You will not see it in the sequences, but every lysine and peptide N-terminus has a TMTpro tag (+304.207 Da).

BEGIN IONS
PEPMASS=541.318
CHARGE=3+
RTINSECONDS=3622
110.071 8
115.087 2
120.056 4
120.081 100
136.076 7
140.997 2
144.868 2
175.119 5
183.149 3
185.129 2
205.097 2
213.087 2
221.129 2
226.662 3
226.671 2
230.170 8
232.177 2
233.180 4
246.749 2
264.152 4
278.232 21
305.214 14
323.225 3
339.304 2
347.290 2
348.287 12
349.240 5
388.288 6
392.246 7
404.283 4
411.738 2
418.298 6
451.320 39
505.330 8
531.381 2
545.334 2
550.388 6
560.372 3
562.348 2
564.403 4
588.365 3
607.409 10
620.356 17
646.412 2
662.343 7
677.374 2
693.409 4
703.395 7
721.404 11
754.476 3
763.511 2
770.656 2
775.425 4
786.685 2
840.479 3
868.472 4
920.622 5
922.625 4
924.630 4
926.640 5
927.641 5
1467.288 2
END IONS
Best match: SIDTFFGVK, probability 99%
Mods: only the fixed ones
Molecular formula: C64[13C]14H122N12[15N]4O20
Cleavages seen: 8 of 8
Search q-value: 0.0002
Taxon: Homo sapiens
Observed mass: 1620.932 Da
Residues the ladder does not order: none
Fragment ions: 120.081 (immonium F) | 205.097 (int(FG)) | 305.214 (tag ion) | 392.246 (b(1)) | 451.320 (y(1)) | 505.330 (b(2)) | 550.388 (y(2)) | 607.409 (y(3)) | 620.356 (b(3)) | 693.409 (a(4)) | 703.395 (b(4)-H2O) | 721.404 (b(4)) | 754.476 (y(4)) | 840.479 (a(5)) | 868.472 (b(5))

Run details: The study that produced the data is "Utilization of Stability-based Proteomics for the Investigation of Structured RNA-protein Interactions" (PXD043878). The sample analysed here came from Homo sapiens. Experimental condition: strain: LNCaP; material: nuclear lysate. Proteolysis was carried out with trypsin. Tandem mass spectra were obtained on Orbitrap Exploris 480 by means of HCD fragmentation.